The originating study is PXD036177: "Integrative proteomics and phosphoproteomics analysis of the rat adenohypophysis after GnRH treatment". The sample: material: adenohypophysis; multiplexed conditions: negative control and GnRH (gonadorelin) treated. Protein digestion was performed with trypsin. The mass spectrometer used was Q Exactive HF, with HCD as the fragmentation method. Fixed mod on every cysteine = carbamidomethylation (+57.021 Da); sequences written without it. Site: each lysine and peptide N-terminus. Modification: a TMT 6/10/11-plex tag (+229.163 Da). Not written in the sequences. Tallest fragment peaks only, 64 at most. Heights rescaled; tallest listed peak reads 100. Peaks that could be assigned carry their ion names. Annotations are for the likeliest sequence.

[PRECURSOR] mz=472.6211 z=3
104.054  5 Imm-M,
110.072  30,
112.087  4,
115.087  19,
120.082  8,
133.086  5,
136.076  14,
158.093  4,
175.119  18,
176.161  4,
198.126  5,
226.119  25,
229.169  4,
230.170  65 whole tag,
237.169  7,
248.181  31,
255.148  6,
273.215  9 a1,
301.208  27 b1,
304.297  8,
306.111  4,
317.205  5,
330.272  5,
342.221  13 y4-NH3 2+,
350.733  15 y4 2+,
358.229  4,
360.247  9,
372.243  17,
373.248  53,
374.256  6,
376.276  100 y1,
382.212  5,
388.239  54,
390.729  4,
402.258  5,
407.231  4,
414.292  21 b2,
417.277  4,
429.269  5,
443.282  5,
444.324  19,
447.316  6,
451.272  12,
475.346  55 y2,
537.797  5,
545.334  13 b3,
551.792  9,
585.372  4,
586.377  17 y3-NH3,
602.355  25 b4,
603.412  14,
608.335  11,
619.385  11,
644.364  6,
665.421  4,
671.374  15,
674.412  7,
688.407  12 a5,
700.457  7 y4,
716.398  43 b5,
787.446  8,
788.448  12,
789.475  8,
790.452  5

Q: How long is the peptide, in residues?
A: The peptide is 9 residues long.

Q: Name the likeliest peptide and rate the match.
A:
1) AIMGNPQVK, probability 0.99

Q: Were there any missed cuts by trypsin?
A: None.

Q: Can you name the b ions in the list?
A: b1, b2, b3, b4 and b5.

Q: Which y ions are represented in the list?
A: y1, y2 and y4.

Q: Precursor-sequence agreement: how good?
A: Theory gives m/z 472.6197; the error is then +3.0 ppm.